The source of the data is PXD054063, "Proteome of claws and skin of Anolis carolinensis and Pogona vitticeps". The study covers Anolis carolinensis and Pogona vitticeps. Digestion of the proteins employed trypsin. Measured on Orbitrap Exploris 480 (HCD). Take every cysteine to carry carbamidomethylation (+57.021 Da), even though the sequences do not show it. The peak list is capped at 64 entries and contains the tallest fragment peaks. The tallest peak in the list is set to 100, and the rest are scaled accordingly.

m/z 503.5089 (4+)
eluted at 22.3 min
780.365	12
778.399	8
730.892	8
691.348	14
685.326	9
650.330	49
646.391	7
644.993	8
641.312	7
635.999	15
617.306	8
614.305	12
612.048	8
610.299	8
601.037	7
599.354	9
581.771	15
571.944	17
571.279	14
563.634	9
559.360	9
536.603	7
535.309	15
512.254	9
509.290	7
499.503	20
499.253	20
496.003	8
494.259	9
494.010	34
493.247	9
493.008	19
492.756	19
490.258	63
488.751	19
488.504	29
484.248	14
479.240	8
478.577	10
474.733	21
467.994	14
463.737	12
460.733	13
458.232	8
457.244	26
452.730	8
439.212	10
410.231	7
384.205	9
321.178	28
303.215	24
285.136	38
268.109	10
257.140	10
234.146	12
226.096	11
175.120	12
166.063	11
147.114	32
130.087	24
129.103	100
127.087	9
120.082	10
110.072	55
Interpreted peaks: y1-H2O (129.103), imm H (110.072), y6 (650.330), y1 (147.114), y3 (321.178), y1-NH3 (130.087), precursor-NH3^4+ isotope (499.503), precursor-NH3^4+ (499.253), y5 (535.309), y10^2+ (581.771), y15^3+ (571.279), y16^4+ (460.733), y2 (234.146), b13-H2O^2+ (780.365), b5 (599.354), y8^2+ (458.232), b10^2+ (617.306), y7 (778.399)
Proposed sequence: K[+43.0058]KLADHICSHQDTISSK (prob. 0.40); KK[+43.0058]LADHICSHQDTISSK (prob. 0.35); [+43.0058]-KKLADHICSHQDTISSK (prob. 0.05); other (prob. 0.20)
Species: Pogona vitticeps